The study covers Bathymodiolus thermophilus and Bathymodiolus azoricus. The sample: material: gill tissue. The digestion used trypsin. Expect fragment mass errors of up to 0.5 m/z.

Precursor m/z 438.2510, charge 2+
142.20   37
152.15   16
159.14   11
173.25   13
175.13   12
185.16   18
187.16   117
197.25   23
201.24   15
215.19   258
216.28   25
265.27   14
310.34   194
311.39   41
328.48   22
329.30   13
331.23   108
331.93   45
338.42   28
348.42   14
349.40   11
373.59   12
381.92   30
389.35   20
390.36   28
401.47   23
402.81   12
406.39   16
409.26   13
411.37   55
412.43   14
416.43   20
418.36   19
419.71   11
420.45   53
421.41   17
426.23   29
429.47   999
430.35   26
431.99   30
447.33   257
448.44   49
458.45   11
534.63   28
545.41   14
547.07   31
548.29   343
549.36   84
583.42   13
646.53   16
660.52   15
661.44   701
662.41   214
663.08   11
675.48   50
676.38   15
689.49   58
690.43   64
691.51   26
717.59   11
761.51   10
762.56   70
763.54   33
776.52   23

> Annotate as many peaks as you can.
187.16 is a_2, 197.25 is b_2-H2O, 215.19 is b_2, 310.34 is b_3-H2O, 331.23 is y_6²⁺, 381.92 is y_7²⁺, 390.36 is y_3, 411.37 is b_4-H2O, 412.43 is b_4-H2O isotope, 429.47 is parent-H2O²⁺, 447.33 is y_4, 448.44 is y_4 isotope, 548.29 is y_5, 549.36 is y_5 isotope, 661.44 is y_6, 662.41 is y_6 isotope, 762.56 is y_7, 763.54 is y_7 isotope

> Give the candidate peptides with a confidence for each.
* ITITGNTR, 0.99

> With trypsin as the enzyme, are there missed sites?
Missed sites: 0.

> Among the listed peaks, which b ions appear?
b2.

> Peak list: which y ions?
y3, y4, y5, y6 and y7.

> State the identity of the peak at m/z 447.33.
The ion at m/z 447.33 is y_4, corresponding to the last 4 residues (GNTR), charge 1+.